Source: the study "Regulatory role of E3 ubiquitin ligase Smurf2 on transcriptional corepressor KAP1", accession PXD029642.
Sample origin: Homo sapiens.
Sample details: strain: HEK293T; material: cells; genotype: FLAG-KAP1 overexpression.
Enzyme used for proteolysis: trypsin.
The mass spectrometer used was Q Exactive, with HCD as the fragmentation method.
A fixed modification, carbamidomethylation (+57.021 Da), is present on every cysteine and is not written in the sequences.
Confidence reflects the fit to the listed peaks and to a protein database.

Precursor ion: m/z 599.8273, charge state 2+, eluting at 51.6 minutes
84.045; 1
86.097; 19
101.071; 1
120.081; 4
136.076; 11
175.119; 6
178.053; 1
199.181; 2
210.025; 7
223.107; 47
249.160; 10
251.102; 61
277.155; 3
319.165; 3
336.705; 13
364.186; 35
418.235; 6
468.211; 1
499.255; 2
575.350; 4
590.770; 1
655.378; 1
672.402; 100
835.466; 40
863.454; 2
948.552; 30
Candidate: SYLYPSTLVR
Est. probability: 99%
PTMs: none
Theoretical neutral mass: 1197.6394 Da
Error: +0.6 ppm
Explained intensity: 93%
Cleavages seen: 5 of 9
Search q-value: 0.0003
Protein: Kinesin-like protein KIF11 (KIF11, P52732)
Species: Homo sapiens
Neutral mass: 1197.640 Da
Fragment assignments:
86.097 → immonium L/I
136.076 → immonium Y
175.119 → y1
223.107 → a2
249.160 → internal YL-CO
251.102 → b2
277.155 → internal YL
336.705 → y6 2+
364.186 → b3
418.235 → y7 2+
575.350 → y5
655.378 → y6-NH3
672.402 → y6
835.466 → y7
948.552 → y8